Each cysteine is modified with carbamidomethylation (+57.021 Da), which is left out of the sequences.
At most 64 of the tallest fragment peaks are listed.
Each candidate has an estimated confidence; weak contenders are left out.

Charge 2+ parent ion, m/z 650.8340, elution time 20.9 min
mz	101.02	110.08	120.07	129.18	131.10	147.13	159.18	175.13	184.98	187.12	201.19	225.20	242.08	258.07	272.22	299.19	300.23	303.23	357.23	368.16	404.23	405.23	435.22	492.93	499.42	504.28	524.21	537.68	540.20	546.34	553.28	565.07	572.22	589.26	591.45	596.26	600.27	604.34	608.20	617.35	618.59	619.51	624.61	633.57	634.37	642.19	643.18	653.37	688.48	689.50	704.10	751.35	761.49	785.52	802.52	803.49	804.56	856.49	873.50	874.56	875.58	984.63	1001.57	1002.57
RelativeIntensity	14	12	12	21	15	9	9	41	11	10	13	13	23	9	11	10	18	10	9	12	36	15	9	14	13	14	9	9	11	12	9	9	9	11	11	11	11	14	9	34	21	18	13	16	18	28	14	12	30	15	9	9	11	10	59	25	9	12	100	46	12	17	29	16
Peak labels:
159.18,a(2)
175.13,y(1)
187.12,b(2)
272.22,a(3)
300.23,b(3)
303.23,y(2)
404.23,y(3)
499.42,b(5)
617.35,y(5)
688.48,y(6)
689.50,y(6) 13C
802.52,y(7)
803.49,y(7) 13C
856.49,y(8)-NH3
873.50,y(8)
874.56,y(8) 13C
1001.57,y(9)
1002.57,y(9) 13C
Leading candidate: ADLQANANVTQR
Confidence in the match: near certain, 99%
Modified residues: none | Precursor mass error: +0.2 ppm | Species: Toxoplasma gondii | Neutral mass: 1299.653 Da

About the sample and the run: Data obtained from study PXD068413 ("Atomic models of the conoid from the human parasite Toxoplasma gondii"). Organism of origin: Toxoplasma gondii. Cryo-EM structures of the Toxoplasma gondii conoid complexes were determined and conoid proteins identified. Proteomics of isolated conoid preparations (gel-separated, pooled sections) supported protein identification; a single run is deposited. enzyme=trypsin. Acquired on Orbitrap Eclipse. The fragment scans are low resolution (about ±0.5 m/z).